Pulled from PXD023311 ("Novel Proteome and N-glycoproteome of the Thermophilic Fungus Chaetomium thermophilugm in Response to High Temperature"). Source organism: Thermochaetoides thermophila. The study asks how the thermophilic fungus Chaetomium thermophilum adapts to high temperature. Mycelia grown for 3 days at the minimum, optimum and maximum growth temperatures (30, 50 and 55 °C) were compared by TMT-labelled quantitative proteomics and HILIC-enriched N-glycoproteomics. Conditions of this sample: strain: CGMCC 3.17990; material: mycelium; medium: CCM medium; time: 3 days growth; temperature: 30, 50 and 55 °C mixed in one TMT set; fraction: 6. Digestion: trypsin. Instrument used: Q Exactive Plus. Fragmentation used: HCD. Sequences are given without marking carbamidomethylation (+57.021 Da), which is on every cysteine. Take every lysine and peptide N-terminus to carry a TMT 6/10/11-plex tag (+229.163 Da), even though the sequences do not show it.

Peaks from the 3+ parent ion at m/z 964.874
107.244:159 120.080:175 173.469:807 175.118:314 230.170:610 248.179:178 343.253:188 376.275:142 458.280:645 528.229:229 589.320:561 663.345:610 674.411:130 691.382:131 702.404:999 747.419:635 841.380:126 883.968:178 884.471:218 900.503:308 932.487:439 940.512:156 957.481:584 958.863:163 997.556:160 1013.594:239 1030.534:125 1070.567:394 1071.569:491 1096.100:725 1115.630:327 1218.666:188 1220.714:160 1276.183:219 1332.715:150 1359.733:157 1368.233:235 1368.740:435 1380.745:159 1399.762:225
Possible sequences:
* IDMLPTLLGTDLCSLKPYVER (90%)
Mods: only the fixed ones | Theoretical neutral mass: 2891.5906 Da | Matched intensity: 59% | Protein: Chromosome disjunction protein 3 (CTHT_0060020, G0SEX3) | Taxon: Chaetomium thermophilum | Order not shown by the fragments: P5-T6, G9-D11, S14-K16, P17-E20
Fragment annotation:
107.244 159 ?
120.080 175 ?
173.469 807 ?
175.118 314 y1
230.170 610 tag ion
248.179 178 ?
343.253 188 b1
376.275 142 ?
458.280 645 b2
528.229 229 ?
589.320 561 b3
663.345 610 y5
674.411 130 a4
691.382 131 ?
702.404 999 b4
747.419 635 y10 2+
841.380 126 ?
883.968 178 y13 2+
884.471 218 y13 2+ M+1
900.503 308 b6
932.487 439 ?
940.512 156 y14 2+
957.481 584 ?
958.863 163 precursor-H2O 3+
997.556 160 ?
1013.594 239 b7
1030.534 125 ?
1070.567 394 ?
1071.569 491 ?
1096.100 725 y17 2+
1115.630 327 b16 2+
1218.666 188 ?
1220.714 160 y8
1276.183 219 ?
1332.715 150 ?
1359.733 157 b20 2+
1368.233 235 ?
1368.740 435 ?
1380.745 159 y9
1399.762 225 b11